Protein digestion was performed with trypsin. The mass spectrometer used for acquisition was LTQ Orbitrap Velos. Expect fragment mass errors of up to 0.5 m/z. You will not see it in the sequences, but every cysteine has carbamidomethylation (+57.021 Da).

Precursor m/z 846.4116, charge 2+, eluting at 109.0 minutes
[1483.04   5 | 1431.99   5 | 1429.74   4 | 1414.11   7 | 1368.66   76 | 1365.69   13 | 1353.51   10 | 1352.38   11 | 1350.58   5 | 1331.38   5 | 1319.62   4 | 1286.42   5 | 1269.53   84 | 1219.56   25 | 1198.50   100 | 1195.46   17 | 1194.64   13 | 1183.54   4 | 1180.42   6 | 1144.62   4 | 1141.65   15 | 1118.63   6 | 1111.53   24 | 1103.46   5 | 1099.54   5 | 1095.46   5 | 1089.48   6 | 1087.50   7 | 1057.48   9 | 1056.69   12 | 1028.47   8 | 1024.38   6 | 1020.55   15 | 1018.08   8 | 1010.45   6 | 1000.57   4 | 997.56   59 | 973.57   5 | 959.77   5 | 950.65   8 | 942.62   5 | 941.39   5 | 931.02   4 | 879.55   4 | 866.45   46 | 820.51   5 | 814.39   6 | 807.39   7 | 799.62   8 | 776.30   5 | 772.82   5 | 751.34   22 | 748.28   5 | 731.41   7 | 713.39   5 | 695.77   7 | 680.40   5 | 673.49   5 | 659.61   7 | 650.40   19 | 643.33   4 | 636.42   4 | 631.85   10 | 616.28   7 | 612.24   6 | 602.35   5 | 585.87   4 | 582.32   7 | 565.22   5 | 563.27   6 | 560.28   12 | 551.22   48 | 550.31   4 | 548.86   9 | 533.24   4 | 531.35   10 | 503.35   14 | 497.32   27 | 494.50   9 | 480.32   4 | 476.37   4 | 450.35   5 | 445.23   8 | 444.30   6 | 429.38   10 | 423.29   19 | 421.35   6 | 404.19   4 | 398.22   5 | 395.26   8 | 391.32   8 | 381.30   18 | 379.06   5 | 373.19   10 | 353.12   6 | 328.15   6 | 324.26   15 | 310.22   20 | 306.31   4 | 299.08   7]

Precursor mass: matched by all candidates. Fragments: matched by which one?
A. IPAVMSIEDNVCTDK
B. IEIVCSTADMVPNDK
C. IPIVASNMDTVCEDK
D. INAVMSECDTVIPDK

Answer: C (IPIVASNMDTVCEDK).

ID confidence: confident, 99%
Fragment assignments: 306.31: b3-H2O | 324.26: b3 | 373.19: y3-H2O | 391.32: y3 | 395.26: a4 | 423.29: b4 | 476.37: b5-H2O | 494.50: b5 | 533.24: y4-H2O | 551.22: y4 | 650.40: y5 | 751.34: y6 | 866.45: y7 | 997.56: y8 | 1111.53: y9 | 1141.65: b11 | 1180.42: y10-H2O | 1198.50: y10 | 1269.53: y11 | 1350.58: y12-H2O | 1368.66: y12